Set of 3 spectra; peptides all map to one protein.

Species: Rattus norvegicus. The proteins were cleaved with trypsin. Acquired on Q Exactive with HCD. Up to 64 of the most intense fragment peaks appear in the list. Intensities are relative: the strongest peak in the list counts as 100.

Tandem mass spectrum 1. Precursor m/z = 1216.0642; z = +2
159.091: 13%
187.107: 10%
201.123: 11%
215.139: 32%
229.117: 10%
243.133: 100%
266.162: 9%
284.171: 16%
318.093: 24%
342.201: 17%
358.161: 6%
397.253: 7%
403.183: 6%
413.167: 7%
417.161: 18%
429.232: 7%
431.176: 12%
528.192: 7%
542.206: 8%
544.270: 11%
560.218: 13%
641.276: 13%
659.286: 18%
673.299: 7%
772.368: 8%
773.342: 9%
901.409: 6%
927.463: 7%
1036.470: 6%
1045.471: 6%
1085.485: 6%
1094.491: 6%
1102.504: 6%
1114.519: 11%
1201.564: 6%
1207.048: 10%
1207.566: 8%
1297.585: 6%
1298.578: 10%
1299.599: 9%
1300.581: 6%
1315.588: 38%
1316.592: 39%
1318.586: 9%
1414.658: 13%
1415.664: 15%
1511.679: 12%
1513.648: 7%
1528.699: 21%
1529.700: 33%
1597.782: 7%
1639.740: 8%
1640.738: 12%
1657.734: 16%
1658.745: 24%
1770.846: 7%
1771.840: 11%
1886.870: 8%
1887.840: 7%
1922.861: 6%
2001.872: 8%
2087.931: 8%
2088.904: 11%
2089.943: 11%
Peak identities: 284.171 is y2 +HK; 397.253 is y3 +L; 1887.840 is y16; 2089.943 is y18 +SD; 1045.471 is y18 2+; 243.133 is b2 +LE; 342.201 is b3 +V; 429.232 is b4 +S; 659.286 is b6 +DD; 772.368 is b7 +L; 901.409 is b8 +E; 1114.519 is b10 +NV; 266.162 is y2-H2O; 1299.599 is y11-H2O; 1300.581 is y11-NH3; 1036.470 is y18-H2O 2+; 641.276 is b6-H2O; 215.139 is a2; 1207.048 is precursor-H2O 2+; 1207.566 is precursor-NH3 2+; 318.093 is int SDD; 358.161 is int DLE; 417.161 is int VSDD; 431.176 is int EVSD; 159.091 is imm. W
Suggested sequence: LEVSDDLENVCNWVVDTCLHK
Certainty: near certain

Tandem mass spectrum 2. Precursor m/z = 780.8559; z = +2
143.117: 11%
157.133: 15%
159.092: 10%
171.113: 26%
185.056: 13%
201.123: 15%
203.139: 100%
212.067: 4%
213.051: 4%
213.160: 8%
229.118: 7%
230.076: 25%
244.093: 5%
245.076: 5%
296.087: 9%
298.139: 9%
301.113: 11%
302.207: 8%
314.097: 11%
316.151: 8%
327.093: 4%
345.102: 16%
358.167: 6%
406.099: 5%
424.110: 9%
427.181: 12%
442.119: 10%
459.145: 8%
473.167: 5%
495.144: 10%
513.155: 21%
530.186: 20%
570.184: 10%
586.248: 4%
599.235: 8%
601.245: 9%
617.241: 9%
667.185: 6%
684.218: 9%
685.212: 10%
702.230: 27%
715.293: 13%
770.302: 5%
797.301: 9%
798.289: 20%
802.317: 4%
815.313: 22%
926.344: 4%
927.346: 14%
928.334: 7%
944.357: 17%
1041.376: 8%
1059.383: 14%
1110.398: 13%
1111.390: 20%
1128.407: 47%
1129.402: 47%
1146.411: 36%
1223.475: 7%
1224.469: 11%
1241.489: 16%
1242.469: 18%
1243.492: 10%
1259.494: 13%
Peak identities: 203.139 is y2 +AL; 302.207 is y3 +V; 230.076 is b2 +DN; 345.102 is b3 +D; 459.145 is b5 +GG; 530.186 is b6 +A; 702.230 is b8 +GD; 815.313 is b9 +L; 944.357 is b10 +E; 1059.383 is b11 +D; 1146.411 is b12 +S; 1259.494 is b13 +L; 212.067 is b2-H2O; 213.051 is b2-NH3; 327.093 is b3-H2O; 442.119 is b5-NH3; 513.155 is b6-NH3; 570.184 is b7-NH3; 684.218 is b8-H2O; 797.301 is b9-H2O; 798.289 is b9-NH3; 926.344 is b10-H2O; 1041.376 is b11-H2O; 1128.407 is b12-H2O; 1241.489 is b13-H2O; 1242.469 is b13-NH3; 143.117 is int VA-CO; 171.113 is int VA; 201.123 is int SL; 213.160 is int LV; 229.118 is int DL; 244.093 is int AGD; 245.076 is int ED; 298.139 is int DSL-H2O; 301.113 is int DGGA; 316.151 is int DSL; 1129.402 is b12-H2O isotope
Suggested sequence: DNDGGAGDLEDSLVAL
Certainty: near certain

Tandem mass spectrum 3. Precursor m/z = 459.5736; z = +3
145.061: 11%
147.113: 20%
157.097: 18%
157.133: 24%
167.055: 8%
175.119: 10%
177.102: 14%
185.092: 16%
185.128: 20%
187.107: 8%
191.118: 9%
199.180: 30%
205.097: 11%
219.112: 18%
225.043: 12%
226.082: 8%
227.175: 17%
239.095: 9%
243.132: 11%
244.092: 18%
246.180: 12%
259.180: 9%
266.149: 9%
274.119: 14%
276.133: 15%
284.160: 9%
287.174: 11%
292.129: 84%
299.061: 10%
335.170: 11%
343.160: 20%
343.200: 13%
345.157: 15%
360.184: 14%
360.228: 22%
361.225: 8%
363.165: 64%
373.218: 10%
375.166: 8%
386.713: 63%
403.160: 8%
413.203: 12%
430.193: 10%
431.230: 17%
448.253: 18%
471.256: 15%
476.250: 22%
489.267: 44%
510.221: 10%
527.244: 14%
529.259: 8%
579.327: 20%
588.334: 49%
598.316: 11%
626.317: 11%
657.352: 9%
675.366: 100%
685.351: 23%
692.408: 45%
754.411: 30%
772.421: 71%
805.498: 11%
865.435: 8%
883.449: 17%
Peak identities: 147.113 is y1 +K; 246.180 is y2 +V; 489.267 is y4 +EN; 588.334 is y5 +V; 675.366 is y6 +S; 772.421 is y7 +P; 386.713 is y7 2+; 145.061 is b2 +SG; 292.129 is b3 +F; 363.165 is b4 +A; 476.250 is b5 +L; 343.200 is y3-NH3; 471.256 is y4-H2O; 657.352 is y6-H2O; 754.411 is y7-H2O; 883.449 is y8-H2O; 274.119 is b3-H2O; 345.157 is b4-H2O; 335.170 is a4; 448.253 is a5; 157.097 is int PS-CO; 157.133 is int AL-CO; 177.102 is int GF-CO; 185.092 is int PS; 185.128 is int AL; 187.107 is int SV; 191.118 is int FA-CO; 205.097 is int GF; 219.112 is int FA; 226.082 is int EN-H2O; 243.132 is int LE; 244.092 is int EN; 266.149 is int PSV-H2O; 276.133 is int GFA; 284.160 is int PSV; 343.160 is int VEN; 413.203 is int EPSV; 430.193 is int SVEN; 527.244 is int PSVEN; 626.317 is int PSVENV
Suggested sequence: SGFALEPSVENVK
Certainty: near certain

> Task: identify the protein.
Protein phosphatase 1B (Ppm1b, P35815).

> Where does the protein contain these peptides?
SGFALEPSVENVK (91-103), LEVSDDLENVCNWVVDTCLHK (262-282), DNDGGAGDLEDSLVAL (375-390).

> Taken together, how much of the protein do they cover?
Of 390 residues, they cover 50 (13%).